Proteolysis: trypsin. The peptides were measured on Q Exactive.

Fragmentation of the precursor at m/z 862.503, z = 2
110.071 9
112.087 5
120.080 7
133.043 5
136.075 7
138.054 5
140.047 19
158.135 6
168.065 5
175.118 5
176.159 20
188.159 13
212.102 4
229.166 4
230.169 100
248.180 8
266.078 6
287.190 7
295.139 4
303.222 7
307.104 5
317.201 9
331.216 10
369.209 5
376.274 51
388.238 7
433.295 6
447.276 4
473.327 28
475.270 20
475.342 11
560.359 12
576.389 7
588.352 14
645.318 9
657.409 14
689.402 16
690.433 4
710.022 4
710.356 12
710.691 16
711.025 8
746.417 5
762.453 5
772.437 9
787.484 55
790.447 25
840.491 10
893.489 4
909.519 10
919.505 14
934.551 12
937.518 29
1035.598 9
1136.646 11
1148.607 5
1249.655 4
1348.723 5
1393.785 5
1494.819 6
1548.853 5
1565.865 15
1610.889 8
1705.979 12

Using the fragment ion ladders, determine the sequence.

Precursor: m/z 862.503; charge: 2+; neutral mass: 1722.991 Da.

The y series is read from the C-terminus and starts from water plus a proton (19.018):
y1 376.274: +357.256 = K(+229.16)
y2 475.342: +99.068 = V
y3 576.389: +101.047 = T
y4 690.433: +114.044 = N
y5 787.484: +97.051 = P
y6 934.551: +147.067 = F
y7 1035.598: +101.047 = T
y8 1136.646: +101.048 = T
y(n) 1393.785: +257.139 = possibly R + T
The whole peptide (MH+) lies 330.21 above the last y ion, matching T with the terminal +229.16

b ladder (N-terminus first), start = proton (1.007):
b1 331.216: +330.209 = T with the terminal +229.16
b2 388.238: +57.022 = G
b3 475.270: +87.032 = S
b4 588.352: +113.082 = L/I
b5 689.402: +101.050 = T
b6 790.447: +101.045 = T
b7 937.518: +147.071 = F
b9 1148.607: +211.089 = possibly N + P
b10 1249.655: +101.048 = T
b11 1348.723: +99.068 = V
Last b -> MH+ - H2O (whole peptide): 357.27 = K(+229.16)

The sequence assigned to this spectrum is [TMT6plex]-TGSLTTFPNTVK[TMT6plex], and its computed mass is 1722.992 Da. The mass differences alone cannot distinguish L from I.

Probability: 0.99
Annotated peaks:
imm(F) 120.080
internal PN 212.102
intact tag 230.169
a1 303.222
b1 331.216
y1 376.274
b2 388.238
a3 447.276
b3 475.270
y2 475.342
a4 560.359
y3 576.389
b4 588.352
b5 689.402
y4 690.433
a6 762.453
b6-18 772.437
y5 787.484
b6 790.447
a7 909.519
b7-18 919.505
y6 934.551
b7 937.518
y7 1035.598
y8 1136.646
b9 1148.607
b10 1249.655
b11 1348.723
y11 1393.785